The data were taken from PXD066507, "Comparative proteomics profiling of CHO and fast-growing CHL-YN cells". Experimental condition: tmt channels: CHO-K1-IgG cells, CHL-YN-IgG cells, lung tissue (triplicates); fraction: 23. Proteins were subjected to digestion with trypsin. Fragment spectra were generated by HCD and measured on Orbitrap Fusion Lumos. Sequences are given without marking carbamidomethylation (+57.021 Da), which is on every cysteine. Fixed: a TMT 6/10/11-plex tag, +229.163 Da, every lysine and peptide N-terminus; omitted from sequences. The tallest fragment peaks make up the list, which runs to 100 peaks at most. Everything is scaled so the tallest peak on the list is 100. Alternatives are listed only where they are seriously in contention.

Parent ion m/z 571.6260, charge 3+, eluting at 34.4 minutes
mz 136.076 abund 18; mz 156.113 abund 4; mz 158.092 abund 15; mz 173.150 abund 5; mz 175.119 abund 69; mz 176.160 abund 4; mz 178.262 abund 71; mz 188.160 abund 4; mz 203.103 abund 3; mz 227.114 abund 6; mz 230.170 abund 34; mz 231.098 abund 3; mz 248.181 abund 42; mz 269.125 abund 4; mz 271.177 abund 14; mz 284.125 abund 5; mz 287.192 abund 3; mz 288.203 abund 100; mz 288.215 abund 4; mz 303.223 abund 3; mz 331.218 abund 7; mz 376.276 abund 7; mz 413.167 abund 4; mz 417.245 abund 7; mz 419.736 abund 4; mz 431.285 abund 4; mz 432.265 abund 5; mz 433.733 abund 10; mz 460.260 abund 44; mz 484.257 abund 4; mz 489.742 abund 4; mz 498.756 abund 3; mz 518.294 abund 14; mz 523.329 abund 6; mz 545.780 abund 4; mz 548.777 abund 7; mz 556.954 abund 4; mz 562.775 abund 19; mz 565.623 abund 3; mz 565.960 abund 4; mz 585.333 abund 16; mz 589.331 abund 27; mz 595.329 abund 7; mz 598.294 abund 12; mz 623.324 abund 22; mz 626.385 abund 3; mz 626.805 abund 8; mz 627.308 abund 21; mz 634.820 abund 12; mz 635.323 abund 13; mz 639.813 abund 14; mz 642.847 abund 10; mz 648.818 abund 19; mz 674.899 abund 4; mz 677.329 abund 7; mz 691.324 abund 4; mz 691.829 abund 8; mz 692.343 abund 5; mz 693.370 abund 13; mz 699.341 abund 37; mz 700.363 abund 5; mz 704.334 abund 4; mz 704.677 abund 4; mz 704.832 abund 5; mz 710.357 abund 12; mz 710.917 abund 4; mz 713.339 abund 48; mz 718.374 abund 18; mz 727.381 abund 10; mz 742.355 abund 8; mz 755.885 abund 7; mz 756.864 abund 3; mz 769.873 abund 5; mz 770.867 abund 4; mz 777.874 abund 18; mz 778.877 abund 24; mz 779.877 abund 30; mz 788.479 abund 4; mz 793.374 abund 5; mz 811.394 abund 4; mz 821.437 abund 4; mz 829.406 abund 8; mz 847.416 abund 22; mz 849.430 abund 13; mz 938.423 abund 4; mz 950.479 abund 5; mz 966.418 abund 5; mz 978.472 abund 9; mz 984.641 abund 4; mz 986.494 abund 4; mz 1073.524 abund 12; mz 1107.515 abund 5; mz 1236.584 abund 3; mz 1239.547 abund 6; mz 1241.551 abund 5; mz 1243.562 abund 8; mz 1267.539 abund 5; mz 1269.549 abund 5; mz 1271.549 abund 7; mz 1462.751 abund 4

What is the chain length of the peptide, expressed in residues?
A total of 12 residues.

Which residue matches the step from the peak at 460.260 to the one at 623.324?
Spacing 163.064 -> tyrosine (Y), residue mass 163.063.

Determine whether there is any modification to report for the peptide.
Nope.

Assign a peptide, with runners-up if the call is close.
TEYSREEATELR
Probability correct: 99%

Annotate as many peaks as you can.
175.119 (y1 +R) | 288.203 (y2 +L) | 417.245 (y3 +E) | 518.294 (y4 +T) | 589.331 (y5 +A) | 718.374 (y6 +E) | 847.416 (y7 +E) | 545.780 (y9 2+ +SR) | 627.308 (y10 2+ +Y) | 691.829 (y11 2+ +E) | 331.218 (b1 +T) | 460.260 (b2 +E) | 623.324 (b3 +Y) | 710.357 (b4 +S) | 433.733 (b5 2+ +R) | 562.775 (b7 2+ +EE) | 598.294 (b8 2+ +A) | 648.818 (b9 2+ +T) | 713.339 (b10 2+ +E) | 769.873 (b11 2+ +L) | 158.092 (y1-NH3) | 271.177 (y2-NH3) | 700.363 (y6-H2O) | 829.406 (y7-H2O) | 986.494 (y8-NH3) | 1073.524 (y9-NH3) | 1236.584 (y10-NH3) | 692.343 (b4-H2O) | 849.430 (b5-NH3) | 978.472 (b6-NH3) | 489.742 (b6-NH3 2+) | 1107.515 (b7-NH3) | 639.813 (b9-H2O 2+) | 704.334 (b10-H2O 2+) | 704.832 (b10-NH3 2+) | 303.223 (a1) | 432.265 (a2) | 595.329 (a3) | 565.623 (prec-H2O 3+) | 203.103 (int. TE-CO) | 231.098 (int. TE) | 136.076 (immonium Y) | 230.170 (intact tag) | 565.960 (prec-H2O 3+ 13C)

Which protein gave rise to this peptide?
Tetratricopeptide repeat and ankyrin repeat containing 1 (A0A8C2QFD0), residues 2768 to 2779 (shared; other genes: 3).

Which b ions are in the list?
b1, b2, b3, b4, b5, b7, b8, b9, b10 and b11.

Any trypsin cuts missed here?
Missed sites: 1, after R5.